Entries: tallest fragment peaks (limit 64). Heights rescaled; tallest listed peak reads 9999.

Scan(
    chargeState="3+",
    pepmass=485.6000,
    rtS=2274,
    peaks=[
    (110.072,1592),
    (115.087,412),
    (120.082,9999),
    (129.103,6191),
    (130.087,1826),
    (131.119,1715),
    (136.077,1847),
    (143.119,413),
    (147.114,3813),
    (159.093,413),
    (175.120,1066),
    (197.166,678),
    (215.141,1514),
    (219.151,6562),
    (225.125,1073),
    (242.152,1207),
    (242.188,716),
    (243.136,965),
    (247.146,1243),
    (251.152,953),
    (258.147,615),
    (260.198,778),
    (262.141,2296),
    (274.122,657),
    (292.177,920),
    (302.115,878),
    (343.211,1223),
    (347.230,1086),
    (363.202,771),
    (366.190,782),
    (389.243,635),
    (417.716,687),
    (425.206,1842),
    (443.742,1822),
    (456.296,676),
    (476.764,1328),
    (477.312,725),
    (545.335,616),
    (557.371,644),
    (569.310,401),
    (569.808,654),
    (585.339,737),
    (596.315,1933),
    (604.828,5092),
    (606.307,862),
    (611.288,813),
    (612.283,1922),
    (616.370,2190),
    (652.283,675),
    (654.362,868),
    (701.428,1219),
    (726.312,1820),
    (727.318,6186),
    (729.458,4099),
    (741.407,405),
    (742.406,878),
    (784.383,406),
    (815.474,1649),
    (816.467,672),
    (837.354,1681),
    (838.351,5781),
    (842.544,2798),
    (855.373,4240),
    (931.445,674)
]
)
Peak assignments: 147.11 [y1 +K], 260.20 [y2 +I], 347.23 [y3 +S], 557.37 [y5 +PL], 701.43 [y7 +GS], 815.47 [y8 +N], 476.76 [y9++ +H], 569.31 [y11++ +AN], 604.83 [y12++ +A], 654.36 [y13++ +V], 247.15 [b2 +FV], 129.10 [y1-H2O], 130.09 [y1-NH3], 242.19 [y2-H2O], 596.32 [y12-NH3++], 219.15 [a2], 242.15 [internal VAA], 110.07 [H immonium], 120.08 [F immonium]
Leading candidate: FVAANHNGSPLSIK (prob. 99%)
Mods: none | Formula: C65H103N19O19 | Monoisotopic mass: 1453.7678 Da | Error: +7.1 ppm | Explained intensity: 43% | Cleavages seen: 10 of 13 | Observed mass: 1453.778 Da | Order not fixed by the main ion series: A4-N5, G8-S9, P10-L11

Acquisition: The sample under study is from Homo sapiens. How were the ions fragmented? By HCD.